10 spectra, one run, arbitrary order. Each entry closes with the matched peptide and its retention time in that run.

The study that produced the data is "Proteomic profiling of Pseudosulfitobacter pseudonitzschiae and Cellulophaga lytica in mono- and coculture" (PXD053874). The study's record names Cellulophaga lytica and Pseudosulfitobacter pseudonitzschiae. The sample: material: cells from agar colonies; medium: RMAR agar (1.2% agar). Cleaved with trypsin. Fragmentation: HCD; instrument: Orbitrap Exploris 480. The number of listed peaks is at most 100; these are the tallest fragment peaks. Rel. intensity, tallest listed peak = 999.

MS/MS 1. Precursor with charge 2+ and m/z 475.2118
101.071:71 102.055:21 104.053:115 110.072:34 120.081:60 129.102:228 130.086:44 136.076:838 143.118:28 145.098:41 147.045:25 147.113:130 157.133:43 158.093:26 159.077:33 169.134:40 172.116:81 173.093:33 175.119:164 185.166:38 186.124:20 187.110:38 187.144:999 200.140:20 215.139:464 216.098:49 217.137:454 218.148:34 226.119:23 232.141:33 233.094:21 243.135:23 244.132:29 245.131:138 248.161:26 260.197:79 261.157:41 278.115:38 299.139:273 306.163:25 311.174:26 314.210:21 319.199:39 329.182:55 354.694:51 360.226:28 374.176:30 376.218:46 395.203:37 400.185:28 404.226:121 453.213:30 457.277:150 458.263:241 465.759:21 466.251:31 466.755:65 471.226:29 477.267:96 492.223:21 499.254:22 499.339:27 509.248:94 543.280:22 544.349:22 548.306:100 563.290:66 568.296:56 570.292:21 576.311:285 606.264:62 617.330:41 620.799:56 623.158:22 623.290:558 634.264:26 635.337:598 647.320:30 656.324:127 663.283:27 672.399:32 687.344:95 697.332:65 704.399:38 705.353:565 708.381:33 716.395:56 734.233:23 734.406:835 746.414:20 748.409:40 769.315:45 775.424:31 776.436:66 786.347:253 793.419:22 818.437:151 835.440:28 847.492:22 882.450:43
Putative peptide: YYNNYGR
P(correct): 99%
Fragment assignments:
136.076  imm Y
158.093  y1-NH3
175.119  y1
232.141  y2
299.139  a2
395.203  y3
492.223  y4-NH3
509.248  y4
606.264  y5-NH3
623.290  y5
786.347  y6
Likely co-fragmented peptide: MLETAGATR, 2+, precursor 475.24. Ions: b2 245.131, b3 374.176, y4 404.226, y6 576.311, y7 705.353, y8 818.437
tR = 12.0 min

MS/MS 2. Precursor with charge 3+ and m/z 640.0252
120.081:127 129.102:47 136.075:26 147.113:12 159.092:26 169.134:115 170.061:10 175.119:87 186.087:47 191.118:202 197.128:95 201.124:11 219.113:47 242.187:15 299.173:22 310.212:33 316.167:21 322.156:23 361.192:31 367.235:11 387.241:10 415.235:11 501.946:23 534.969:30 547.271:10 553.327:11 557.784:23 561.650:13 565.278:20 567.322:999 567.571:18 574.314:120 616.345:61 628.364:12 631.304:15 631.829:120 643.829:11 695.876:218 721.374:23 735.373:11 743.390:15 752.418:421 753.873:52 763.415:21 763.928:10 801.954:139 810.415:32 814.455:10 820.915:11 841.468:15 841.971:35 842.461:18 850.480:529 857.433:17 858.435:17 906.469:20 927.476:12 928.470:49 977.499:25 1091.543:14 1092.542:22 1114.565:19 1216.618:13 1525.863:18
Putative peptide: AFPVLKDLVVDRGAFDR
P(correct): 99%
Fragment assignments:
120.081  imm F
169.134  int. PV-CO
175.119  y1
191.118  a2
197.128  int. PV
219.113  b2
242.187  int. LK
310.212  int. PVL
316.167  b3
361.192  y6++
387.241  a4
415.235  b4
534.969  y14+++
565.278  y5
567.322  y15+++
574.314  y10++
616.345  y16+++
631.829  y11++
695.876  y12++
721.374  y6
752.418  y13++
801.954  y14++
841.468  y15-H2O++
841.971  y15-NH3++
850.480  y15++
tR = 35.5 min

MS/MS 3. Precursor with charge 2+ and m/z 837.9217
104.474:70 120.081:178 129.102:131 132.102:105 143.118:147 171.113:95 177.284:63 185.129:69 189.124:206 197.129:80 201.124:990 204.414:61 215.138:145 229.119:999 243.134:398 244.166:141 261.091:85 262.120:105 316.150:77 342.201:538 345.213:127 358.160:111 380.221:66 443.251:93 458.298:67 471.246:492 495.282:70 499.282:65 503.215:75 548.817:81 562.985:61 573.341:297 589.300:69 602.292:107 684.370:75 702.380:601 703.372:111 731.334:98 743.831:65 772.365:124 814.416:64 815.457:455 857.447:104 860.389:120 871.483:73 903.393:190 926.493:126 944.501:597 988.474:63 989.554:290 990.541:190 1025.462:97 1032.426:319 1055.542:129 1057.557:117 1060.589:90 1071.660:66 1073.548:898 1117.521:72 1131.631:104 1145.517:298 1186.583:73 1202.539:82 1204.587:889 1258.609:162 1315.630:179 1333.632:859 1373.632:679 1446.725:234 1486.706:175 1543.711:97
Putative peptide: DIIEMEEIERDLGI
P(correct): 99%
Fragment assignments:
132.102  y1
171.113  y2-H2O
189.124  y2
201.124  a2
215.138  int. IE-CO
229.119  b2
243.134  int. IE
261.091  int. EM
342.201  b3
443.251  a4
471.246  b4
503.215  int. IEME
573.341  y5
602.292  b5
684.370  y6-H2O
702.380  y6
731.334  b6
772.365  b13++
815.457  y7
926.493  y8-H2O
944.501  y8
1055.542  y9-H2O
1073.548  y9
1186.583  y10-H2O
1204.587  y10
1258.609  b10
1315.630  y11-H2O
1333.632  y11
1373.632  b11
1446.725  y12
1486.706  b12
1543.711  b13
Likely co-fragmented peptide: FNVDTSFVDITTIDAVENAITPK, 3+, precursor 837.43. Ions: y2 244.166, b2 262.120, y3 345.213, y4 458.298, b9 1025.462, y10 1057.557
tR = 54.2 min

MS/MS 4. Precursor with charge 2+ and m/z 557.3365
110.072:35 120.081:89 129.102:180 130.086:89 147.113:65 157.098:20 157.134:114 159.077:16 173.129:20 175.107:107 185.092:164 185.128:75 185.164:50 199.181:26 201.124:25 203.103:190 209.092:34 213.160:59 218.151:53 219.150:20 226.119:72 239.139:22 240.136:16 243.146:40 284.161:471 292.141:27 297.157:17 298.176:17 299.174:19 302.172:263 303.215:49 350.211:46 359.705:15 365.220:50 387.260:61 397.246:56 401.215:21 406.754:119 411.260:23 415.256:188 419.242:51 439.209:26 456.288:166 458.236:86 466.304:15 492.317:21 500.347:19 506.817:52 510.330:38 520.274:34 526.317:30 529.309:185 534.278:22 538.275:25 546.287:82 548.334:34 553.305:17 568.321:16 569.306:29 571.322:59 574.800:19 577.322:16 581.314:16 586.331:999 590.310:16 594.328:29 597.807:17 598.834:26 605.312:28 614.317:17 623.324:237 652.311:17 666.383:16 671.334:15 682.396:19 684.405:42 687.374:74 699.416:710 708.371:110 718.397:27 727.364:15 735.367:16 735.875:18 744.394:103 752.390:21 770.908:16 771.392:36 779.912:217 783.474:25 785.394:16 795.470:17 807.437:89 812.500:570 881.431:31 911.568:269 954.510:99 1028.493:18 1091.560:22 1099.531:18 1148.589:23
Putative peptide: TTVLLGPERK
P(correct): 99%
Fragment assignments:
129.102  y1-H2O
130.086  y1-NH3
147.113  y1
173.129  int. TV-CO
175.107  a2
185.092  b2-H2O
185.164  int. VL-CO
201.124  int. TV
203.103  b2
213.160  int. VL
284.161  b3-H2O
302.172  b3
303.215  y2
350.211  y6++
387.260  a4
397.246  b4-H2O
406.754  y7++
415.256  b4
456.288  y8++
506.817  y9++
510.330  b5-H2O
529.309  y4
548.334  precursor-H2O++
568.321  y5-H2O
569.306  y5-NH3
586.331  y5
682.396  y6-NH3
699.416  y6
795.470  y7-NH3
812.500  y7
911.568  y8
tR = 16.3 min

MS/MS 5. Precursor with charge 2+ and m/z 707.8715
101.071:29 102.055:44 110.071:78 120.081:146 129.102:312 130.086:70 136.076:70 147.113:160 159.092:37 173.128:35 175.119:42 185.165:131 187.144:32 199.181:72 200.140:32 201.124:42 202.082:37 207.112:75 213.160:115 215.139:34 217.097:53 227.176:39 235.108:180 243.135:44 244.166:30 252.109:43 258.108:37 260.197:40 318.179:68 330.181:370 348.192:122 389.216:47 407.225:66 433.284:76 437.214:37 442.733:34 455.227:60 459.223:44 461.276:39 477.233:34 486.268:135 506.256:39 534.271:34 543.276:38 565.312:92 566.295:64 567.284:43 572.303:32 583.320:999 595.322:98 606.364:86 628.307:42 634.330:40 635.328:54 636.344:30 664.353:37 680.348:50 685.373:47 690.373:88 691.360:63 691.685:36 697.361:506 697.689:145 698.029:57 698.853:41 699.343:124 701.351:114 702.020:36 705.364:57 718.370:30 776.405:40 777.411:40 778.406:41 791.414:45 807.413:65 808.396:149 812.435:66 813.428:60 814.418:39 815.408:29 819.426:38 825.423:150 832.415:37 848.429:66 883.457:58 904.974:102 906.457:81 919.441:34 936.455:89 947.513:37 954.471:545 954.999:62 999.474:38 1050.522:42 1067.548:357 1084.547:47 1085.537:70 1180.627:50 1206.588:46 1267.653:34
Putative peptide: FSIIEQNPPAGNK
P(correct): 99%
Fragment assignments:
101.071  imm Q
102.055  imm E
120.081  imm F
129.102  y1-H2O
130.086  y1-NH3
147.113  y1
173.128  int. SI-CO
199.181  int. II-CO
201.124  int. SI
207.112  a2
215.139  int. IE-CO
217.097  b2-H2O
227.176  int. II
235.108  b2
243.135  int. IE
258.108  int. EQ
318.179  y3
330.181  b3-H2O
348.192  b3
389.216  y4
433.284  a4
437.214  int. QNPP
461.276  b4
486.268  y5
534.271  y10++
566.295  y6-NH3
572.303  b5-H2O
583.320  y6
634.330  y12++
680.348  y7-NH3
697.361  y7
698.853  precursor-H2O++
699.343  precursor-NH3++
701.351  b6-NH3
718.370  b6
808.396  y8-NH3
814.418  b7-H2O
815.408  b7-NH3
825.423  y8
832.415  b7
936.455  y9-H2O
954.471  y9
1050.522  y10-NH3
1067.548  y10
1180.627  y11
1267.653  y12
tR = 25.1 min

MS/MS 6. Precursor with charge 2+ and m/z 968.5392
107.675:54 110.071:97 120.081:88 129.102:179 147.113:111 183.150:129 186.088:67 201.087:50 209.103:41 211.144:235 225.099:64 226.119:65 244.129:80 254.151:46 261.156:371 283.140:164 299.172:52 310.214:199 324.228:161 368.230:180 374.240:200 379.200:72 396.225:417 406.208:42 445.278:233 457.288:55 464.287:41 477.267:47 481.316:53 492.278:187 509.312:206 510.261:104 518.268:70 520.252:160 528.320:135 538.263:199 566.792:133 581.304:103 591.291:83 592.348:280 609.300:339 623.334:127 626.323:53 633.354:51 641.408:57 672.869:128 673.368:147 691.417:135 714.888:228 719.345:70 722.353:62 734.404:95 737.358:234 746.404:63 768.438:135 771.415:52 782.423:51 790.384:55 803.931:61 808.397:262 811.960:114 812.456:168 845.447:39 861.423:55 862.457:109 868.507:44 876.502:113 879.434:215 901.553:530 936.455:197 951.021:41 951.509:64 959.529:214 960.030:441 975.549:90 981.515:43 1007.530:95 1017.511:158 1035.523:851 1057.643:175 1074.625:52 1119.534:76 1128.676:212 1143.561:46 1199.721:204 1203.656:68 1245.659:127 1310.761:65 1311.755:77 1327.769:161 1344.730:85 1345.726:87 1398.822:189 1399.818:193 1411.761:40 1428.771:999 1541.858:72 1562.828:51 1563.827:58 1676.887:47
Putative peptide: EAISHAQAAGVPIVFAINK
P(correct): 99%
Fragment assignments:
110.071  imm H
120.081  imm F
129.102  y1-H2O
147.113  y1
183.150  int. PI-CO
201.087  b2
209.103  int. HA
211.144  int. PI
225.099  int. SH
244.129  y2-NH3
254.151  int. GVP
261.156  y2
299.172  int. AIN
310.214  int. VPI
374.240  y3
445.278  y4
518.268  b11++
520.252  b5-H2O
528.320  int. PIVFA
538.263  b5
566.792  b12++
581.304  a6
591.291  b6-H2O
592.348  y5
609.300  b6
623.334  b13++
641.408  int. PIVFAI
672.869  b14++
673.368  b14++ 13C
691.417  y6
719.345  b7-H2O
737.358  b7
746.404  b15++
768.438  y15++
790.384  b8-H2O
808.397  b8
811.960  y16++
812.456  y16++ 13C
861.423  b9-H2O
879.434  b9
901.553  y8
936.455  b10
959.529  precursor-H2O++
960.030  precursor-NH3++
1007.530  a11
1017.511  b11-H2O
1035.523  b11
1057.643  y10
1128.676  y11
1199.721  y12
1245.659  b13
1310.761  y13-NH3
1311.755  y13-NH3 13C
1327.769  y13
1344.730  b14
1345.726  b14 13C
1398.822  y14
1399.818  y14 13C
1562.828  b16
1563.827  b16 13C
tR = 32.0 min

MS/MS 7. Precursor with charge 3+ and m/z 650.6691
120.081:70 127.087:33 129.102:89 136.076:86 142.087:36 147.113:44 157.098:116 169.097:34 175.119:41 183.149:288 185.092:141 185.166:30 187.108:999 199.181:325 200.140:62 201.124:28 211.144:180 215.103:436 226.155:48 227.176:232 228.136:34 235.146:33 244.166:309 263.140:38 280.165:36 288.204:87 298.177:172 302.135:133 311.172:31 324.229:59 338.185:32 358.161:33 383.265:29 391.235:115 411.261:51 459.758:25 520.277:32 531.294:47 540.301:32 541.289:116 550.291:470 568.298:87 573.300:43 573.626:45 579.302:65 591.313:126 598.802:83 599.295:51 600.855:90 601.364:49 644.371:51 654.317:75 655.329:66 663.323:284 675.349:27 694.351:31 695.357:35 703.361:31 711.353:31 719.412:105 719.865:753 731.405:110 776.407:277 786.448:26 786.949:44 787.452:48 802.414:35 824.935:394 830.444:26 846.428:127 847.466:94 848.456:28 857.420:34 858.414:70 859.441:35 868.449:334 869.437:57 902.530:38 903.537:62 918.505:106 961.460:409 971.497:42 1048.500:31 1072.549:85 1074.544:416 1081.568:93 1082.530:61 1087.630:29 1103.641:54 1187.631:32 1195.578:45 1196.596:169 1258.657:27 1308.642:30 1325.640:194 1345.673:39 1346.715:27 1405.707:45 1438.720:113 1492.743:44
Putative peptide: DVSPIIEDYAQKAEFPK
P(correct): 99%
Fragment assignments:
120.081  imm F
129.102  y1-H2O
136.076  imm Y
147.113  y1
157.098  int. SP-CO
183.149  int. PI-CO
185.092  int. SP
187.108  a2
199.181  int. II-CO
200.140  int. KA
211.144  int. PI
215.103  b2
226.155  y2-H2O
227.176  int. II
244.166  y2
280.165  int. SPI-H2O
298.177  int. SPI
302.135  b3
324.229  int. PII
358.161  int. IED
391.235  y3
411.261  int. SPII
459.758  y8++
520.277  y4
541.289  y9++
550.291  y14+++
568.298  int. PIIED
573.300  y5-H2O
579.302  y15+++
591.313  y5
598.802  y10++
654.317  y11-H2O++
663.323  y11++
711.353  y12-NH3++
719.412  y6
719.865  y12++
776.407  y13++
824.935  y14++
830.444  y7-NH3
847.466  y7
859.441  y15-H2O++
868.449  y15++
918.505  y8
1081.568  y9
1196.596  y10
1325.640  y11
1438.720  y12
tR = 34.1 min

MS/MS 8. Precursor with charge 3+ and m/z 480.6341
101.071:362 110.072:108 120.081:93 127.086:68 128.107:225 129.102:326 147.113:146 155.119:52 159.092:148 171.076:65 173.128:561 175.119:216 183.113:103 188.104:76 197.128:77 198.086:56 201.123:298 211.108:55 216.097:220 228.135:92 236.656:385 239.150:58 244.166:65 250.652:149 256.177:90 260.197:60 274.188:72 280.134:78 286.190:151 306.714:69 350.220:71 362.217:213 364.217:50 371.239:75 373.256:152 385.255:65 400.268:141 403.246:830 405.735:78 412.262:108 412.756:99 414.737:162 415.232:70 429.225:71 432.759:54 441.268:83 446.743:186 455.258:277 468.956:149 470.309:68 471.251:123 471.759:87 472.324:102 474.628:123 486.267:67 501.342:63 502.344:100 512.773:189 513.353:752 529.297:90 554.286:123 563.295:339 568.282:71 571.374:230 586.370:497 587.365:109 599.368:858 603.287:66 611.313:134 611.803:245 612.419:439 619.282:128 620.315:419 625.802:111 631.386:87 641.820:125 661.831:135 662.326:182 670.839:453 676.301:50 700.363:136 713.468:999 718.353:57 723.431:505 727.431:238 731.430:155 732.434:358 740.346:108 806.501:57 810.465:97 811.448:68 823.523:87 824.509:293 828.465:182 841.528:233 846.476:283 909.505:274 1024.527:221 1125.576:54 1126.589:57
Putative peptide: VRFPVQTVIRPK
P(correct): 99%
Fragment assignments:
101.071  imm Q
120.081  b2-NH3++
129.102  y1-H2O
147.113  y1
239.150  b2-NH3
244.166  y2
250.652  b4++
256.177  b2
306.714  y5++
364.217  b6++
400.268  y3
403.246  b3
405.735  b7-H2O++
412.262  y7-H2O++
412.756  y7-NH3++
414.737  b7++
470.309  int. TVIR
474.628  precursor-H2O+++
513.353  y4
571.374  a5
599.368  b5
612.419  y5
713.468  y6
727.431  b6
810.465  b7-H2O
811.448  b7-NH3
823.523  y7-H2O
841.528  y7
Likely co-fragmented peptide: VTNTDWHNVVVR, 3+, precursor 480.59. Ions: y1 175.119, b2 201.123, y2 274.188, y3 373.256, y4 472.324, y5 586.370, y6 723.431, y7 909.505, y8 1024.527, y9 1125.576
tR = 22.4 min

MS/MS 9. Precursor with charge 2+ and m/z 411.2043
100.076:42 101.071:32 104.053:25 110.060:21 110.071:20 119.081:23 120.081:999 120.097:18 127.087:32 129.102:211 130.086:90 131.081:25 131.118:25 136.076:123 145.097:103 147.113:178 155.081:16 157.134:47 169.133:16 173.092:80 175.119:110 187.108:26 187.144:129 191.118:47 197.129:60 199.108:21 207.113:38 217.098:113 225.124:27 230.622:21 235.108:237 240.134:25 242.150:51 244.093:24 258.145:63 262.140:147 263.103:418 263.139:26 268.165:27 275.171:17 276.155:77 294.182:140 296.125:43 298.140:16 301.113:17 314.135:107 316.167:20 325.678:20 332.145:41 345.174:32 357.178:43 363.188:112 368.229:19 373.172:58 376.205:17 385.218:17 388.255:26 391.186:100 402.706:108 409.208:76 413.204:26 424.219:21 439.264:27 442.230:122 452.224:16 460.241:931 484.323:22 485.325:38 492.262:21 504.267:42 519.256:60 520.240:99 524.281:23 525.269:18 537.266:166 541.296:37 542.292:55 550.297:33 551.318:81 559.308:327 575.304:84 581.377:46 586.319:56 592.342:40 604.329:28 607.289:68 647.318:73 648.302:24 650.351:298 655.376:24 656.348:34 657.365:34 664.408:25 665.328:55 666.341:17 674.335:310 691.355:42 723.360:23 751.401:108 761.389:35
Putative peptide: FDVPTDK
P(correct): 90%
Fragment assignments:
120.081  imm F
129.102  y1-H2O
130.086  y1-NH3
147.113  y1
169.133  int. VP-CO
197.129  int. VP
199.108  int. PT
230.622  y4++
235.108  a2
262.140  y2
263.103  b2
296.125  int. PTD-H2O
314.135  int. PTD
345.174  y3-H2O
363.188  y3
413.204  int. DVPT
442.230  y4-H2O
460.241  y4
541.296  y5-H2O
559.308  y5
674.335  y6
Likely co-fragmented peptide: ATIQDFK, 2+, precursor 411.72. Ions: b2 173.092, y2 294.182, y3 409.208, y4 537.266, y5 650.351, y6 751.401
tR = 17.6 min

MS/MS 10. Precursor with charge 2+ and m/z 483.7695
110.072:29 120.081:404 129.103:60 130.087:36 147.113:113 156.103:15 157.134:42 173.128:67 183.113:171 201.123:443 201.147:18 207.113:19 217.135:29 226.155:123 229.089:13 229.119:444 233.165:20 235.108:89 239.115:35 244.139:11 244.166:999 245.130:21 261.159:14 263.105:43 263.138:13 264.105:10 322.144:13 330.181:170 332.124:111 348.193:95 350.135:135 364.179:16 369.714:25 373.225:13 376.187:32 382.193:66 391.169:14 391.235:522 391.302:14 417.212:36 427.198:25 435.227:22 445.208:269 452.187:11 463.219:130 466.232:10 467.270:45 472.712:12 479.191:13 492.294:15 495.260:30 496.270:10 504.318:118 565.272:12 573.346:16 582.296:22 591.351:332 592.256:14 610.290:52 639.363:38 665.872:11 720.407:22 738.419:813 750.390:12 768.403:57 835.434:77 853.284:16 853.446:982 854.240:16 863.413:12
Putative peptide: IDFSIFPK
P(correct): 99%
Fragment assignments:
120.081  imm F
129.103  y1-H2O
130.087  y1-NH3
147.113  y1
201.123  a2
207.113  int. FS-CO
217.135  int. FP-CO
226.155  y2-H2O
229.119  b2
233.165  int. IF-CO
235.108  int. FS
244.166  y2
245.130  int. FP
261.159  int. IF
263.105  int. DF
332.124  int. DFS-H2O
348.193  a3
350.135  int. DFS
369.714  y6++
373.225  y3-H2O
376.187  b3
391.235  y3
435.227  a4
445.208  b4-H2O
463.219  b4
495.260  int. FSIF
504.318  y4
573.346  y5-H2O
591.351  y5
720.407  y6-H2O
738.419  y6
835.434  y7-H2O
853.446  y7
tR = 38.7 min